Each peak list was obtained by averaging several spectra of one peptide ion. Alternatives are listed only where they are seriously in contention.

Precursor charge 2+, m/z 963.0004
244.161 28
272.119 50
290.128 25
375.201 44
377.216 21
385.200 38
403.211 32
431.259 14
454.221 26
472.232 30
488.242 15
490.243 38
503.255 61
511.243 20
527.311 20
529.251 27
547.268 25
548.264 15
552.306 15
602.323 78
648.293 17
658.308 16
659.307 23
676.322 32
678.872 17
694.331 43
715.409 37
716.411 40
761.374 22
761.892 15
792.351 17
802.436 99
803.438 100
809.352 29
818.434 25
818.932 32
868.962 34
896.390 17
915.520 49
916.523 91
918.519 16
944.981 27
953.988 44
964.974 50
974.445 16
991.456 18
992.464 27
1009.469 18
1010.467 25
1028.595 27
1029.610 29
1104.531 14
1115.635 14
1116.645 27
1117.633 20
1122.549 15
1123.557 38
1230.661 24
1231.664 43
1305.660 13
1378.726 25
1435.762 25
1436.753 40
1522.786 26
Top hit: TSTLSGFDSLLSIVQ[Deamidated]MPK (prob. 99%)
Mods: deamidation on Q15; Calculated mass: 1923.9863 Da; Explained intensity: 58%
Identified fragments:
ion	m/z
y(2)	244.161
b(3)-H2O	272.119
b(3)	290.128
y(3)	375.201
b(4)-H2O	385.200
b(4)	403.211
b(5)-H2O	472.232
b(5)	490.243
b(6)-H2O	529.251
b(6)	547.268
b(6)+i	548.264
b(7)-H2O	676.322
b(7)	694.331
y(6)	716.411
y(14)²⁺	761.892
y(7)	803.438
b(8)	809.352
y(15)²⁺	818.434
y(15)²⁺+i	818.932
y(16)²⁺	868.962
b(9)	896.390
y(8)	916.523
parent-H2O²⁺	953.988
b(10)-H2O	991.456
b(10)	1009.469
y(9)	1029.610
b(11)-H2O	1104.531
y(10)	1116.645
y(10)+i	1117.633
b(11)	1122.549
y(11)	1231.664
y(12)	1378.726
y(13)	1435.762
y(13)+i	1436.753
y(14)	1522.786

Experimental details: The sample material stems from Zea mays. Method used for fragmentation: CID.